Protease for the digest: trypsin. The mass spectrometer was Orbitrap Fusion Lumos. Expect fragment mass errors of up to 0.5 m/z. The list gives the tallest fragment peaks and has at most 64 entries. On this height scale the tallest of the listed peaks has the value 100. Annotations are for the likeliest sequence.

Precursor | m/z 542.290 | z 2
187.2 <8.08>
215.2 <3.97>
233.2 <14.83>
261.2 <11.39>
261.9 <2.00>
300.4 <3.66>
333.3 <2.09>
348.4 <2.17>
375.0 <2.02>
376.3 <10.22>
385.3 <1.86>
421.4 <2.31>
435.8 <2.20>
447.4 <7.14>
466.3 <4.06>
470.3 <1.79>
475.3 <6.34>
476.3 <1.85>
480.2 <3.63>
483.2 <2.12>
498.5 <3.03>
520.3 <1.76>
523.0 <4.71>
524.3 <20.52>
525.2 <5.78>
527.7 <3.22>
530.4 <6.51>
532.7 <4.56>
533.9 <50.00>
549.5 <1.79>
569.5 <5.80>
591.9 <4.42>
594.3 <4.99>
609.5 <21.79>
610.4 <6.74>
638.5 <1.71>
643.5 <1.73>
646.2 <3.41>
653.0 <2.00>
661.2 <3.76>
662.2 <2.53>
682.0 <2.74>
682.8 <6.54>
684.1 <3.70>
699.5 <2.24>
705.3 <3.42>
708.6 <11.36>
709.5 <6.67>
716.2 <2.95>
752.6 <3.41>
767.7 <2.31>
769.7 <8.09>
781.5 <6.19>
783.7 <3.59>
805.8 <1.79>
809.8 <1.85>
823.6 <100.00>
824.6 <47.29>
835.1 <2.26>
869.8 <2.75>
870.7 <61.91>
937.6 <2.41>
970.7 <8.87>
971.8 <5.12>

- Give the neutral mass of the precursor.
  That works out to 1082.565 Da: (m/z − 1.00728) × 2.

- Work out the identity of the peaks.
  [(333.3, "y(3) +GEK"), (609.5, "y(5) +YL"), (708.6, "y(6) +V"), (823.6, "y(7) +D"), (970.7, "y(8) +F"), (261.2, "b(2) +LF"), (376.3, "b(3) +D"), (475.3, "b(4) +V"), (638.5, "b(5) +Y"), (937.6, "b(8) +LGE"), (233.2, "a(2)"), (348.4, "a(3)"), (476.3, "b(4) M+1"), (610.4, "y(5) M+1"), (709.5, "y(6) M+1"), (824.6, "y(7) M+1"), (971.8, "y(8) M+1")]

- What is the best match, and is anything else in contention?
  LFDVYLGEK
Certainty: confident, 98%
Also possible: none